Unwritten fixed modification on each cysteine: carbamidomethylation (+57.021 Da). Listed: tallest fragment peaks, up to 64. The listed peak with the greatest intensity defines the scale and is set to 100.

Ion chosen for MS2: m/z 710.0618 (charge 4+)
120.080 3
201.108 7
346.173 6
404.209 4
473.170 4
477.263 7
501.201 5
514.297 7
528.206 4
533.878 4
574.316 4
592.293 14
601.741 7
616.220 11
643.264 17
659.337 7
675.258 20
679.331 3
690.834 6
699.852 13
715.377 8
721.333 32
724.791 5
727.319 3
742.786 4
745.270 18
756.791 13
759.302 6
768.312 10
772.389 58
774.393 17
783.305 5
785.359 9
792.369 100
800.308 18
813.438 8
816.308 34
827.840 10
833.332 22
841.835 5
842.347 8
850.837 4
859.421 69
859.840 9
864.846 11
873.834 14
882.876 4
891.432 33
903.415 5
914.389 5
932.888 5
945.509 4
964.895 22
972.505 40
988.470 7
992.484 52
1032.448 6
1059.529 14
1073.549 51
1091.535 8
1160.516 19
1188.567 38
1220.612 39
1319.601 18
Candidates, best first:
1. RNDDDEAKEEM(ox)YSFVTVAEDQTTK	almost certain, 99%
PTMs: oxidation on M11 | Molecular formula: C117H181N31O49S | Precursor mass error: -5.8 ppm | Intensity explained: 53% | Backbone bonds with an ion: 15 of 23 | From protein: 60S ribosomal protein L31 (PPAR00522_LOCUS1009, A0A7S0Y7K8)
Annotated peaks:
120.080 3 imm(F)
201.108 7 ?
346.173 6 ?
404.209 4 ?
473.170 4 ?
477.263 7 y(4)
501.201 5 b(4)
514.297 7 ?
528.206 4 ?
533.878 4 b(13)+++
574.316 4 ?
592.293 14 y(5)
601.741 7 b(10)++
616.220 11 b(5)
643.264 17 ?
659.337 7 ?
675.258 20 b(11)++
679.331 3 ?
690.834 6 ?
699.852 13 ?
715.377 8 ?
721.333 32 y(6)
724.791 5 ?
727.319 3 ?
742.786 4 ?
745.270 18 b(6)
756.791 13 b(12)++
759.302 6 ?
768.312 10 ?
772.389 58 ?
774.393 17 ?
783.305 5 ?
785.359 9 ?
792.369 100 y(7)
800.308 18 b(13)++
813.438 8 ?
816.308 34 b(7)
827.840 10 ?
833.332 22 ?
841.835 5 ?
842.347 8 ?
850.837 4 ?
859.421 69 ?
859.840 9 ?
864.846 11 b(14)-H2O++
873.834 14 b(14)++
882.876 4 ?
891.432 33 y(8)
903.415 5 ?
914.389 5 b(15)-H2O++
932.888 5 ?
945.509 4 ?
964.895 22 b(16)-H2O++
972.505 40 ?
988.470 7 ?
992.484 52 y(9)
1032.448 6 ?
1059.529 14 ?
1073.549 51 y(10)-H2O
1091.535 8 y(10)
1160.516 19 y(20)-NH3++
1188.567 38 ?
1220.612 39 y(11)-H2O
1319.601 18 ?

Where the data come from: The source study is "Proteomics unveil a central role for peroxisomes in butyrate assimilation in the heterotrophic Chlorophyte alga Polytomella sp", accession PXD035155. Sample species: Polytomella sp. SAG 198.80. Sample conditions: strain: SAG 198.80; material: cells; medium: HAP medium with acetate (1 gC/L); time: exponential growth phase. Digestion protease: trypsin. The experiment used Q Exactive HF as its mass spectrometer.